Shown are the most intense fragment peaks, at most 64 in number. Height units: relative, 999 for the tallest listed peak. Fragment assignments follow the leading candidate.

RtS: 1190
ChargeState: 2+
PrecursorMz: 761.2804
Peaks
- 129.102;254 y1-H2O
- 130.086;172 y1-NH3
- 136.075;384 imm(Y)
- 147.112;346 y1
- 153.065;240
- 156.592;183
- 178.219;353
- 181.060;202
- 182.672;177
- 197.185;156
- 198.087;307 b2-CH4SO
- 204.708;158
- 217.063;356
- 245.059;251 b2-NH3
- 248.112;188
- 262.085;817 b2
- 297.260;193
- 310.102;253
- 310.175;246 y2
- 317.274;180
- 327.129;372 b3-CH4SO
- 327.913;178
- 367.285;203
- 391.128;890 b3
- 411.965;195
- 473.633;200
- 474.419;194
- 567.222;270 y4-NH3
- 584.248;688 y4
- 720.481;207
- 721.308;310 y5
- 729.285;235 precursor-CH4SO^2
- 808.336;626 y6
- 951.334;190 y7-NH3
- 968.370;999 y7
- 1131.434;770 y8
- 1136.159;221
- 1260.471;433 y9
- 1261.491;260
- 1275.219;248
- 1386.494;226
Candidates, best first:
* M(+15.99)NEYC(+57.02)SHC(+57.02)NYK (0.99)
PTMs: oxidation on M1, carbamidomethylation on C5 and carbamidomethylation on C8
Molecular formula: C61H88N18O22S3
Monoisotopic mass: 1520.5483 Da
Bond coverage: 8 of 10
Protein's organism: Flavobacterium johnsoniae
Observed mass: 1520.546 Da

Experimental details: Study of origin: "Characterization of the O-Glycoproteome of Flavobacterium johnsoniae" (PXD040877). Sample from Flavobacterium johnsoniae UW101. Conditions of this sample: strain: UW101; extract: SDS-PAGE gel bands, trypsin digest. Enzyme used for proteolysis: trypsin. MS/MS acquired on Orbitrap Fusion Lumos.